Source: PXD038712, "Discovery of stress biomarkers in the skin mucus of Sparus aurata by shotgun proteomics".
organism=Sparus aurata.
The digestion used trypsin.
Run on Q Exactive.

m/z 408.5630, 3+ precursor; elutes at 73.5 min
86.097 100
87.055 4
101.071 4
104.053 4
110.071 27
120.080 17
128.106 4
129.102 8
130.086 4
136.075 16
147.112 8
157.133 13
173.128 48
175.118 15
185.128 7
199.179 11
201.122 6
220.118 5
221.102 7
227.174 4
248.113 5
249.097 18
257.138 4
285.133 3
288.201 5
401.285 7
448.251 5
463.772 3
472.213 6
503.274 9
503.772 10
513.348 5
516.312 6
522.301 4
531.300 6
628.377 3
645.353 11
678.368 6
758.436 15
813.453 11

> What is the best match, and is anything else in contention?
{"SIQHLEDIIR": 0.99}

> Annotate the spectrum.
y1 at 175.118, y2 at 288.201, y3 at 401.285, y4 at 516.312, y5 at 645.353, y6 at 758.436, y7++ at 448.251, b2 at 201.122, y8-H2O++ at 503.274, y8-NH3++ at 503.772, a2 at 173.128, internal II-CO at 199.179, internal II at 227.174, L/I immonium at 86.097, Q immonium at 101.071, H immonium at 110.071